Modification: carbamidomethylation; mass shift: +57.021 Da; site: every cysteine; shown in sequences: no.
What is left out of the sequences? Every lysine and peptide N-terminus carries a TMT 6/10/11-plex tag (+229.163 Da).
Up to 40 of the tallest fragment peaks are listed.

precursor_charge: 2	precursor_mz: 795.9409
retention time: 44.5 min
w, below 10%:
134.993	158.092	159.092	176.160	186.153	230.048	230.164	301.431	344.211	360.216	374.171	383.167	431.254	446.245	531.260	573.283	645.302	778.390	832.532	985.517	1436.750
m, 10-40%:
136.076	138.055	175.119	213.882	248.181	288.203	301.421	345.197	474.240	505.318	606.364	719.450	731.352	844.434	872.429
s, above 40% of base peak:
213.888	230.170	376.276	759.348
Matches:
1. DEGNNLLTEK - firm
Modified residues: only the fixed ones; Molecular formula: C62[13C]8H117N15[15N]2O24; Calculated monoisotopic mass: 1589.8666 Da; Error: +0.4 ppm; Explained intensity: 53%; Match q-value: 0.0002; From protein: SPARC (Sparc, P07214); Taxon: Mus musculus; Order taken from the database: none
Annotation: 376.276 y_1, 505.318 y_2, 606.364 y_3, 719.450 y_4, 832.532 y_5, 345.197 b_1, 474.240 b_2, 531.260 b_3, 645.302 b_4, 759.348 b_5, 872.429 b_6, 985.517 b_7, 446.245 a_2, 731.352 a_5, 844.434 a_6, 230.170 intact tag

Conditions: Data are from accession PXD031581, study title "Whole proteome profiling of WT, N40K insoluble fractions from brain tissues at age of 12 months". Sample from Mus musculus. Sample details: run type: fraction series; material: hippocampus; time: 12 months of age; extract: RIPA-insoluble fraction (8 M urea, 2% SDS); tmt mix: wild type and N40K transgenic; fraction: 28. The digesting enzyme was trypsin. Fragment spectra were generated by HCD and measured on Q Exactive HF.